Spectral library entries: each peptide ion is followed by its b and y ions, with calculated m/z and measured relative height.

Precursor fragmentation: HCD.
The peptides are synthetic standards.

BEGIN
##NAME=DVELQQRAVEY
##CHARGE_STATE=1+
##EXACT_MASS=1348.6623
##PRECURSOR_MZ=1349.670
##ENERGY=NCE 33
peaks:
215.103	0.155 "b2"
344.145	0.525 "b3"
457.229	0.282 "b4"
585.288	0.158 "b5"
637.330	0.126 "y5"
713.346	0.092 "b6"
765.389	0.111 "y6"
869.448	0.402 "b7"
893.448	0.092 "y7"
940.485	0.089 "b8"
1006.532	0.629 "y8"
1039.553	0.088 "b9"
1135.574	0.043 "y9"
1168.596	0.453 "b10"
1234.643	1.000 "y10"
END

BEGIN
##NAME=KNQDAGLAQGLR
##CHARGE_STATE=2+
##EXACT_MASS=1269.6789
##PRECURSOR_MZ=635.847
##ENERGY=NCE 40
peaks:
175.119	0.420 "y1"
243.145	0.134 "b2"
288.203	0.047 "y2"
345.224	0.147 "y3"
371.204	0.050 "b3"
473.283	0.127 "y4"
486.231	0.019 "b4"
544.320	0.338 "y5"
657.404	0.141 "y6"
714.426	0.543 "y7"
727.373	0.030 "b7"
785.463	1.000 "y8"
900.490	0.513 "y9"
1028.548	0.375 "y10"
1142.591	0.498 "y11"
END

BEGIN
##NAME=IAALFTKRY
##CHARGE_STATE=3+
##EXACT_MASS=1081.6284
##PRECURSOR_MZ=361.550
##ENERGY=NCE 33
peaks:
182.081	0.006 "y1"
185.128	0.119 "b2"
233.642	0.003 "y3^2"
256.166	0.115 "b3"
284.166	0.031 "y4^2"
338.182	0.078 "y2"
357.700	0.243 "y5^2"
414.242	0.169 "y6^2"
449.761	0.105 "y7^2"
466.277	0.192 "y3"
485.279	0.073 "y8^2"
567.325	0.743 "y4"
714.393	1.000 "y5"
827.477	0.272 "y6"
898.515	0.038 "y7"
END

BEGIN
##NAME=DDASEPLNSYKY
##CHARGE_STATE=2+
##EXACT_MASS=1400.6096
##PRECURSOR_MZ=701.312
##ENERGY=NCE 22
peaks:
182.081	0.085 "y1"
231.061	0.327 "b2"
302.098	0.395 "b3"
310.176	0.229 "y2"
389.130	0.206 "b4"
394.203	0.003 "y6^2"
442.729	0.052 "y7^2"
473.239	0.074 "y3"
507.251	0.022 "y8^2"
518.173	0.220 "b5"
550.767	0.024 "y9^2"
560.271	0.130 "y4"
586.285	0.126 "y10^2"
610.775	0.015 "b11^2"
615.226	0.013 "b6"
643.799	0.006 "y11^2"
674.314	0.115 "y5"
728.310	0.038 "b7"
787.398	0.021 "y6"
842.353	0.037 "b8"
884.451	1.000 "y7"
929.385	0.035 "b9"
1013.494	0.176 "y8"
1092.448	0.054 "b10"
1100.526	0.248 "y9"
1171.563	0.066 "y10"
1220.543	0.013 "b11"
END

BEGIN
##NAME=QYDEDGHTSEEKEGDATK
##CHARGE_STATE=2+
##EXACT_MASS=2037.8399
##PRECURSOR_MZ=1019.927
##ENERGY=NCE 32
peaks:
248.160	0.453 "y2"
319.198	0.804 "y3"
491.246	0.477 "y5"
620.289	0.367 "y6"
666.307	0.275 "y12^2"
694.818	0.448 "y13^2"
748.384	0.240 "y7"
752.332	0.279 "y14^2"
816.853	0.604 "y15^2"
874.366	0.862 "y16^2"
896.351	0.230 "b16^2"
946.354	0.238 "b8"
946.874	0.399 "b17^2"
1033.386	0.259 "b9"
1093.501	0.638 "y10"
1194.548	1.000 "y11"
1291.471	0.236 "b11"
1388.629	0.503 "y13"
END

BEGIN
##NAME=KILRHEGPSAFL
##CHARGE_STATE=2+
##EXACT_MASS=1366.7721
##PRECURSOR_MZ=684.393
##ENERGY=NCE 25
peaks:
132.102	0.022 "y1"
242.186	0.117 "b2"
279.170	0.086 "y2"
355.270	0.161 "b3"
417.751	0.017 "b7^2"
466.277	0.040 "b8^2"
509.793	0.111 "b9^2"
511.371	0.047 "b4"
534.292	0.057 "y5"
545.312	0.577 "b10^2"
563.804	0.059 "y10^2"
591.314	0.084 "y6"
618.846	1.000 "b11^2"
620.346	0.099 "y11^2"
648.430	0.064 "b5"
720.356	0.025 "y7"
777.473	0.148 "b6"
834.494	0.069 "b7"
857.415	0.032 "y8"
1089.616	0.063 "b10"
END

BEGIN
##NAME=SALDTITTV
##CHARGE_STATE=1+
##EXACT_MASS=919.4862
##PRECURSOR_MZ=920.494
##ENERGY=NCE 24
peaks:
159.076	0.014 "b2"
219.134	0.026 "y2"
272.160	0.036 "b3"
320.182	0.069 "y3"
387.187	0.221 "b4"
433.266	0.079 "y4"
488.235	0.712 "b5"
534.313	0.084 "y5"
601.319	1.000 "b6"
649.340	0.045 "y6"
702.367	0.672 "b7"
762.424	0.059 "y7"
803.415	0.308 "b8"
END

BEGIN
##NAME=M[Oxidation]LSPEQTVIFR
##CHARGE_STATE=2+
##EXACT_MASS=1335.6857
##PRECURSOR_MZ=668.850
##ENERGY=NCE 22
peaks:
175.119	0.052 "y1"
261.127	1.000 "b2"
322.187	0.129 "y2"
348.159	0.583 "b3"
382.227	0.002 "y6^2"
435.271	0.145 "y3"
445.212	0.004 "b4"
495.274	0.148 "y8^2"
534.340	0.042 "y4"
538.790	0.265 "y9^2"
574.254	0.024 "b5"
595.332	0.005 "y10^2"
635.388	0.073 "y5"
702.313	0.022 "b6"
763.446	0.044 "y6"
803.360	0.013 "b7"
892.489	0.019 "y7"
902.429	0.040 "b8"
989.541	0.994 "y8"
1015.513	0.040 "b9"
1076.573	0.474 "y9"
1162.581	0.014 "b10"
1189.658	0.018 "y10"
END

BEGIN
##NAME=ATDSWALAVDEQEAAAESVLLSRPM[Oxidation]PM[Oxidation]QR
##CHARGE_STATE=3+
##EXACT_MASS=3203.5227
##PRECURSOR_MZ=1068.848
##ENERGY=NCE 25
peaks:
175.119	0.312 "y1"
375.151	0.156 "b4"
561.230	0.099 "b5"
632.267	0.156 "b6"
745.352	0.154 "b7"
816.389	0.138 "b8"
859.440	0.146 "y15^2"
894.958	0.200 "y16^2"
915.457	0.095 "b9"
1023.509	0.129 "y18^2"
1088.030	0.206 "y19^2"
1145.544	0.938 "y20^2"
1195.078	0.850 "y21^2"
1230.597	1.000 "y22^2"
1256.122	0.208 "b24^2"
1287.139	0.709 "y23^2"
1322.657	0.590 "y24^2"
1415.697	0.143 "y25^2"
END

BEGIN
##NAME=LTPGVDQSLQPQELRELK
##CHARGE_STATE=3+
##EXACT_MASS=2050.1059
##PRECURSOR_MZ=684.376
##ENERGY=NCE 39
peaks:
147.113	0.101 "y1"
215.139	0.151 "b2"
260.197	0.082 "y2"
329.716	0.010 "y5^2"
389.239	0.007 "y3"
458.267	0.012 "y7^2"
506.793	0.149 "y8^2"
545.341	0.061 "y4"
570.822	0.012 "y9^2"
627.364	0.008 "y10^2"
658.425	0.181 "y5"
670.880	0.015 "y11^2"
711.367	0.008 "b7"
734.910	0.012 "y12^2"
787.467	0.151 "y6"
792.423	0.021 "y13^2"
841.957	0.009 "y14^2"
870.468	0.030 "y15^2"
915.526	0.104 "y7"
918.994	0.021 "y16^2"
1012.579	1.000 "y8"
1140.637	0.105 "y9"
1253.721	0.054 "y10"
1340.753	0.076 "y11"
1468.812	0.021 "y12"
1583.839	0.016 "y13"
1739.929	0.007 "y15"
END

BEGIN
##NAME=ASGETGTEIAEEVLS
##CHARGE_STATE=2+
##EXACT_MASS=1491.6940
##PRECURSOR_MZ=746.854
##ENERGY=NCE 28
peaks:
106.050	0.055 "y1"
159.076	0.059 "b2"
216.098	0.031 "b3"
219.134	0.647 "y2"
345.140	0.141 "b4"
446.188	0.071 "b5"
604.257	0.088 "b7"
647.325	0.078 "y6"
733.300	0.183 "b8"
846.384	0.409 "b9"
917.421	0.302 "b10"
1046.464	0.323 "b11"
1175.506	1.000 "b12"
1274.575	0.377 "b13"
END

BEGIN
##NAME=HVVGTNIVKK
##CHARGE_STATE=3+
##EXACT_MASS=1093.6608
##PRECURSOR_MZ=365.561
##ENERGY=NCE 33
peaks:
147.113	1.000 "y1"
237.135	0.826 "b2"
275.208	0.577 "y2"
336.203	0.246 "b3"
374.276	0.292 "y3"
393.224	0.359 "b4"
487.360	0.207 "y4"
608.315	0.255 "b6"
END

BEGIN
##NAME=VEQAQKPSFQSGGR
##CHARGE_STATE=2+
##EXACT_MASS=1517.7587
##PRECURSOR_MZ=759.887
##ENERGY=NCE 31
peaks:
175.119	0.014 "y1"
229.118	0.066 "b2"
232.140	0.005 "y2"
289.162	0.016 "y3"
357.177	0.159 "b3"
376.194	0.035 "y4"
418.206	0.006 "y8^2"
428.214	0.123 "b4"
482.254	0.029 "y9^2"
504.252	0.025 "y5"
546.283	0.014 "y10^2"
556.273	0.076 "b5"
581.802	0.045 "y11^2"
645.831	0.135 "y12^2"
651.321	0.023 "y6"
684.367	0.026 "b6"
710.352	0.082 "y13^2"
738.353	0.039 "y7"
781.420	0.009 "b7"
835.406	1.000 "y8"
868.452	0.003 "b8"
963.501	0.212 "y9"
1015.521	0.004 "b9"
1091.559	0.112 "y10"
1143.579	0.007 "b10"
1162.596	0.093 "y11"
1230.611	0.004 "b11"
1290.655	0.025 "y12"
1344.654	0.004 "b13"
END